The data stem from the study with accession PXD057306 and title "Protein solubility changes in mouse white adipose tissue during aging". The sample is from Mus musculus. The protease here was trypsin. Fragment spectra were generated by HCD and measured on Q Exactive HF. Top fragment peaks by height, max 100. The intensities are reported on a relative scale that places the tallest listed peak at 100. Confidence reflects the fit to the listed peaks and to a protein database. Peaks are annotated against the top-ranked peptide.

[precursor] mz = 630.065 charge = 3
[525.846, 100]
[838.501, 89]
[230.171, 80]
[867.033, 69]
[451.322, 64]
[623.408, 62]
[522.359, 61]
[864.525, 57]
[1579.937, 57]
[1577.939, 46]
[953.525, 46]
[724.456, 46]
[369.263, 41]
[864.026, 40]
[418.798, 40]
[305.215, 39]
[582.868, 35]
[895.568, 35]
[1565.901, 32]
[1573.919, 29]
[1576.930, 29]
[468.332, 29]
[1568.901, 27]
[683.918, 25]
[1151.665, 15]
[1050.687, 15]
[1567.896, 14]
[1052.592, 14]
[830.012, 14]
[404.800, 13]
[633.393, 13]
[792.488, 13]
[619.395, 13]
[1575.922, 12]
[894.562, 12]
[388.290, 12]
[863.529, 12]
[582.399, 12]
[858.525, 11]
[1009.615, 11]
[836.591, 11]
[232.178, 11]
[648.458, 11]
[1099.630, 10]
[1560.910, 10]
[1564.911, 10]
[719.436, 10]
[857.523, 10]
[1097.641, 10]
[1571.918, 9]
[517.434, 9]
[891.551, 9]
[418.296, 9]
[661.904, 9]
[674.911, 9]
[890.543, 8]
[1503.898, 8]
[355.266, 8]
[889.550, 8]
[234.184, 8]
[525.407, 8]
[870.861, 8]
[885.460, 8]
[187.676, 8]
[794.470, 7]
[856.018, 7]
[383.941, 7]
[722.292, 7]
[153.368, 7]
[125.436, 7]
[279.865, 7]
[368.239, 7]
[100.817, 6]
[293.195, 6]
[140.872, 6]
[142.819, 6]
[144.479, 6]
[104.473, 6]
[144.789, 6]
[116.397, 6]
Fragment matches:
305.22	cleaved tag
369.26	b1^2+
418.80	b2^2+
451.32	y1
468.33	b3^2+
522.36	y2
525.85	b4^2+
582.87	b5^2+
623.41	y3
633.39	b6^2+
674.91	b7-H2O^2+
683.92	b7^2+
719.44	b8^2+
724.46	y4
836.59	b2
838.50	y5
953.53	y6
1050.69	b4
1052.59	y7
1151.67	y8
Proposed sequence: [TMTpro]-K[TMTpro]VVDNTTAK[TMTpro] [confident, 99%]
Calculated mass: 1887.1611 Da | Bonds covered: 8 of 8 | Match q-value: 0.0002 | Protein match: Ras-related protein Rab-1B (Rab1b, Q9D1G1) | Residues: 129-137 | Precursor neutral mass: 1887.173 Da